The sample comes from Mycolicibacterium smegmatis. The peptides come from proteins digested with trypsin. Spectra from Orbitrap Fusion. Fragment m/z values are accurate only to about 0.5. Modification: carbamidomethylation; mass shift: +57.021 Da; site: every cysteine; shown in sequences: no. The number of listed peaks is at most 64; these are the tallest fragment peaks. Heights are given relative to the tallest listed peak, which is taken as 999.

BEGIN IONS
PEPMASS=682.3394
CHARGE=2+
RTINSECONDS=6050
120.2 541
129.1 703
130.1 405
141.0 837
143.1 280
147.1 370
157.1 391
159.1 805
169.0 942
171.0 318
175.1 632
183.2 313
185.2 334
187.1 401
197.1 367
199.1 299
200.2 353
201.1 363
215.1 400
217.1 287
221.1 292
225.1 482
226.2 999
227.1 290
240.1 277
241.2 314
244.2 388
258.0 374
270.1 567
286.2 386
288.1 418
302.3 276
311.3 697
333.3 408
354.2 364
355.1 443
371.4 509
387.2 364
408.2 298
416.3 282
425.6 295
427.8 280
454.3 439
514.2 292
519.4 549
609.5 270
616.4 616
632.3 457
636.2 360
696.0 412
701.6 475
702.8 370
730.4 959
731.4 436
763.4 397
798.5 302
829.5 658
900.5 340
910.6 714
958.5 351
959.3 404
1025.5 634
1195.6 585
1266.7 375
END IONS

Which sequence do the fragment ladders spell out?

From precursor m/z 682.3394 and charge 2+, the neutral mass comes to 1362.664 Da.

y ladder, starting at 19.018 for water plus a proton, read from the C-terminus:
y1 147.1: +128.1 = K/Q
y2 333.3: +186.2 = W
y ion 519.4: +186.1 = possibly W, or A + D, or E + G, or S + V
y ion 632.3: +112.9 = L/I
y ion 763.4: +131.1 = M
y ion 910.6: +147.2 = F
y ion 1025.5: +114.9 = D
y ion 1195.6: +170.1 = possibly A + V, or G + L/I
y ion 1266.7: +71.1 = A
Interval from the last y ion to the full peptide (MH+): 97.0 = P

The b-ion series, read from the N-terminus, with a start of 1.007 (one proton):
b2 169.0: +168.0 = possibly A + P
b3 226.2: +57.2 = G
b5 454.3: +228.1 = possibly D + L/I, or E + V, or M + P, or N + N

Across the two ladders, b 226.2 to the complement of y 1025.5: 113.0 = L/I

Partial sequence: PAGLDFML<186.1>W(K/Q). L stands for leucine or isoleucine, which have the same mass.

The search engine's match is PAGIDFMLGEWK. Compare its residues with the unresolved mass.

Gap 186.1 -> GE (186.064)
Total: 1362.664 Da calculated, 1362.664 Da from the precursor.

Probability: 0.99
Fragment assignments:
147.1 → y1
333.3 → y2
519.4 → y4
632.3 → y5
763.4 → y6
910.6 → y7
1025.5 → y8
1195.6 → y10
1266.7 → y11
169.0 → b2
226.2 → b3
454.3 → b5
129.1 → y1-H2O
141.0 → a2
120.2 → immonium F
159.1 → immonium W